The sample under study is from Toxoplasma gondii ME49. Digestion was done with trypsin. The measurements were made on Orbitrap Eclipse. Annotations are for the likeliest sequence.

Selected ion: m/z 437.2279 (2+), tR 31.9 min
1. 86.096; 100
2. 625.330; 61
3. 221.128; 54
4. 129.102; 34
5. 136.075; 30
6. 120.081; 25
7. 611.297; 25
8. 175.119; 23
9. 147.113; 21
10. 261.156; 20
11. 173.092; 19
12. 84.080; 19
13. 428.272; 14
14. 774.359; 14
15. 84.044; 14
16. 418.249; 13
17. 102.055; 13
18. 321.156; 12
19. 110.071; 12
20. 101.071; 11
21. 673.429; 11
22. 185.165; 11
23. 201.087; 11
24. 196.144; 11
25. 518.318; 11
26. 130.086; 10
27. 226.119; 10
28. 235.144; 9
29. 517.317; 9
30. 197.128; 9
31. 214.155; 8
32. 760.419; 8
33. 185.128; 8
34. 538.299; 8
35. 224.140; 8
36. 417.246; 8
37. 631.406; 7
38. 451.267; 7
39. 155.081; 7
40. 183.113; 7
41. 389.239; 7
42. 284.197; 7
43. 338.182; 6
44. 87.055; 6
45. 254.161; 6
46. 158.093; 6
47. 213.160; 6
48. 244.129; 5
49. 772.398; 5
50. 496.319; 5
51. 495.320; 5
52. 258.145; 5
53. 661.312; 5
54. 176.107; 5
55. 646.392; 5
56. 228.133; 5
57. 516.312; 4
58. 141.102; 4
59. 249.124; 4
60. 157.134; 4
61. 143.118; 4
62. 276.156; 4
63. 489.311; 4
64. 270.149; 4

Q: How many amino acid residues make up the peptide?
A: 7 residues long.

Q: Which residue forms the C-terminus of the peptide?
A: The residue is arginine (R).

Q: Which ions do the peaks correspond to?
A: Imm-L/I at 86.096; y5 at 625.330; a2 at 221.128; Imm-Y at 136.075; Imm-F at 120.081; y1 at 175.119; y2-NH3 at 321.156; y4 at 538.299; y3 at 451.267; y2 at 338.182; y1-NH3 at 158.093; y6 at 772.398; b2 at 249.124

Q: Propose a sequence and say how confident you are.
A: {"TFSSIYR": "confident, 99%"}

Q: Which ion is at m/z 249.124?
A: m/z 249.124 = b2; the first 2 residues (TF), charge 1+.

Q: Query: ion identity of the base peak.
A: The peak at m/z 86.096 is Imm-L/I: the immonium ion of leucine or isoleucine.

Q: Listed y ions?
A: y1, y2, y3, y4, y5 and y6.